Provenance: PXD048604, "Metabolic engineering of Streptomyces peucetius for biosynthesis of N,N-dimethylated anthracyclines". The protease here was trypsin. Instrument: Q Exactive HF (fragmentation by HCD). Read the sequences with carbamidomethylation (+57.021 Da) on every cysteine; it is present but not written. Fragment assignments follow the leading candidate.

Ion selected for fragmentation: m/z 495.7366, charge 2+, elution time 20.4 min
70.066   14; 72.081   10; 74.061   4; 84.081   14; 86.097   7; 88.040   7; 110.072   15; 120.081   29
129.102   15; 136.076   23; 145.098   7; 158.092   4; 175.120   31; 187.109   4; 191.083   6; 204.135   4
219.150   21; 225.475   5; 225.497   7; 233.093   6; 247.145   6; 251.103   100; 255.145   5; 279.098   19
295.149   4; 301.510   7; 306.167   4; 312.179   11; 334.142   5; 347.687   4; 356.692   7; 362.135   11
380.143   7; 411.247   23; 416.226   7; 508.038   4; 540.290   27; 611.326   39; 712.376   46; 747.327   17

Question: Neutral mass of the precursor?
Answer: Using (m/z − 1.00728) × 2, the mass is 989.459 Da.

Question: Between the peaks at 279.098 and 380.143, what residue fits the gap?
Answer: Gap of 101.045 observed, consistent with residue mass 101.048 for threonine (T).

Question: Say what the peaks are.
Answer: {"175.120": "y1", "312.179": "y2", "411.247": "y3", "540.290": "y4", "611.326": "y5", "306.167": "y5(2+)", "712.376": "y6", "356.692": "y6(2+)", "279.098": "b2", "380.143": "b3", "158.092": "y1-NH3", "295.149": "y2-NH3", "347.687": "y6-H2O(2+)", "362.135": "b3-H2O", "88.040": "a1", "251.103": "a2", "72.081": "Imm-V", "74.061": "Imm-T", "110.072": "Imm-H", "136.076": "Imm-Y"}

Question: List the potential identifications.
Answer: DYTAEVHR - 99%

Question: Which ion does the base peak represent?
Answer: m/z 251.103 is due to a2, that is, the first 2 residues (DY), charge 1+, minus CO.

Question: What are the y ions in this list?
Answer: y1, y2, y3, y4, y5 and y6.

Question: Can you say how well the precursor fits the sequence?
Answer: Error in ppm: +2.0 (calculated m/z 495.7356).

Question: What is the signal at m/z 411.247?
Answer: Ion: y3. m/z: 411.247. Corresponds to the last 3 residues (VHR), charge 1+.